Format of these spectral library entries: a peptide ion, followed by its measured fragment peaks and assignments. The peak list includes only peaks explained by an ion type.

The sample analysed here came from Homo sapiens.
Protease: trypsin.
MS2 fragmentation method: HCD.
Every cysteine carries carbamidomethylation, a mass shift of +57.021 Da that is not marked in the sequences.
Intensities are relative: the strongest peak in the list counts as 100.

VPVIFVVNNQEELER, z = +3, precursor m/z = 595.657
120.081,11 Imm-F
158.093,3 y1-NH3
169.133,24 a2
175.119,34 y1
185.165,6 VI-CO internal
197.128,45 b2
213.160,4 VI internal
214.119,7 VN internal
215.139,4 EL-CO internal
219.149,7 FV-CO internal
229.093,11 NN internal
233.165,5 IF-CO internal
241.081,6 EE-H2O internal
243.109,4 NQ internal
243.134,4 EL internal
247.144,7 FV internal
259.092,3 EE internal
261.160,9 IF internal
286.151,7 y2-H2O
287.134,4 y2-NH3
296.197,18 b3
304.162,22 y2
310.212,33 PVI internal
346.212,5 FVV internal
360.228,15 VIF internal
381.286,11 a4
393.193,10 y6-H2O²⁺
409.281,20 b4
417.246,41 y3
457.281,34 PVIF internal
459.296,9 VIFV internal
528.277,22 y4-H2O
528.355,16 a5
546.288,75 y4
556.350,83 b5
627.422,15 a6
655.418,87 b6
657.321,18 y5-H2O
675.331,100 y5
754.486,19 b7
785.378,6 y6-H2O
786.362,17 y6-NH3
803.388,25 y6
868.531,9 b8
900.404,11 y7-NH3
917.430,18 y7
1014.448,15 y8-NH3
1031.472,16 y8
1113.521,5 y9-NH3
1130.547,3 y9
Match confidence: very strong, 99%

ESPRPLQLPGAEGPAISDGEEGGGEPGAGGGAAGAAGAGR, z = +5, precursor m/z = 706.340
129.066,4 GA internal
155.082,24 PG internal
158.093,5 y1-NH3
169.097,4 PA internal
173.129,15 IS-CO internal
175.119,16 y1
187.072,26 EG internal
201.124,5 IS internal
215.115,4 y2-NH3
226.119,25 PGA internal
232.141,11 y2
244.094,4 EGG internal
260.090,4 SDG internal
283.141,4 PGAG internal
303.178,11 y3
316.115,5 GEE internal
339.206,4 PLQ internal
340.164,4 PGAGG internal
343.172,4 y4-NH3
355.163,18 PGAE internal
360.200,61 y4
412.184,5 PGAEG internal
414.206,4 y5-NH3
431.239,43 y5
470.233,4 b4
485.246,3 y6-NH3
502.275,20 y6
549.279,31 y15²⁺
559.296,100 y7
630.334,50 y8
662.363,11 b6-H2O
701.375,9 y9
758.393,11 y10
790.423,12 b7-H2O
807.429,6 b16²⁺
808.440,24 b7
815.413,11 y11
872.434,24 y12
903.505,16 b8-H2O
921.518,30 b8
943.473,5 y13
1097.543,17 y15
1146.618,4 b11
1275.679,5 b12
Match confidence: very strong, 99%

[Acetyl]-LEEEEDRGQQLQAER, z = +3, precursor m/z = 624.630
128.107,100 a1
158.092,3 y1-NH3
175.119,26 y1
186.088,4 GQ internal
241.082,6 EE-H2O internal
257.149,32 a2
259.093,5 EE internal
267.134,3 b2-H2O
285.144,16 b2
287.135,3 y2-NH3
304.162,4 y2
358.170,3 y3-NH3
375.198,11 y3
414.187,7 b3
503.255,13 y4
543.292,22 y9²⁺
600.805,15 y10²⁺
616.344,10 y5
656.323,3 y11-H2O²⁺
665.327,17 y11²⁺
721.341,5 y12-NH3²⁺
729.850,32 y12²⁺
744.401,7 y6
785.367,21 y13-H2O²⁺
794.370,84 y13²⁺
849.886,19 y14-H2O²⁺
858.892,62 y14²⁺
872.461,2 y7
929.479,11 y8
Match confidence: very strong, 99%

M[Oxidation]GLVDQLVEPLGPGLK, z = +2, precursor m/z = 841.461
101.071,6 Imm-Q
129.102,36 y1-H2O
130.086,23 y1-NH3
147.113,48 y1
171.113,6 GL internal
205.064,30 b2
211.144,10 PL internal
212.102,7 GPG internal
260.198,19 y2
290.153,27 a3
318.148,77 b3
414.270,7 y4
417.217,11 b4
471.293,23 y5
681.432,68 y7
773.386,7 b7
792.463,11 y8-H2O
810.466,31 y8
832.442,100 prec-H2O²⁺
909.551,42 y9
1022.626,24 y10
1150.676,8 y11
1265.725,46 y12
1364.769,27 y13
Match confidence: very strong, 99%